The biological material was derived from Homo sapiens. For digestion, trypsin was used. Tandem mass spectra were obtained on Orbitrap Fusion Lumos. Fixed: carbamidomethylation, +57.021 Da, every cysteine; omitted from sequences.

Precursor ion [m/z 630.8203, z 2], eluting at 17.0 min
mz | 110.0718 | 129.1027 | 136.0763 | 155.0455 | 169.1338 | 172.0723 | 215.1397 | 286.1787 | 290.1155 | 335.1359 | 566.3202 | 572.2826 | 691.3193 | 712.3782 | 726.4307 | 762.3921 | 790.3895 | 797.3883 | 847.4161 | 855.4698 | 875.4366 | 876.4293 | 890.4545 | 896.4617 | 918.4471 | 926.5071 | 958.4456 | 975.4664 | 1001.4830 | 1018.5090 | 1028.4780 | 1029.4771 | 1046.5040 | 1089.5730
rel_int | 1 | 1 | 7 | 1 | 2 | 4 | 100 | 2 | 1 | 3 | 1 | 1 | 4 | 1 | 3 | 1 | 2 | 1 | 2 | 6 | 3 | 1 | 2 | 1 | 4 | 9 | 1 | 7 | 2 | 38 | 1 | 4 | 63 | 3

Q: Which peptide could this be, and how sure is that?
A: GNYAERVGAGAPV [confident]

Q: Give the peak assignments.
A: 215.1397 (y(2)) | 1046.5040 (b(11)) | 1018.5090 (a(11)) | 926.5071 (y(10)) | 136.0763 (immonium Y) | 975.4664 (b(10)) | 855.4698 (y(9)) | 172.0723 (b(2)) | 918.4471 (b(9)) | 691.3193 (b(6)) | 1029.4771 (b(11)-NH3) | 1089.5730 (y(11)) | 335.1359 (b(3)) | 726.4307 (y(8)) | 847.4161 (b(8)) | 890.4545 (a(9)) | 790.3895 (b(7)) | 286.1787 (y(3)) | 762.3921 (a(7)) | 155.0455 (b(2)-NH3) | 958.4456 (b(10)-NH3) | 572.2826 (b(12)++)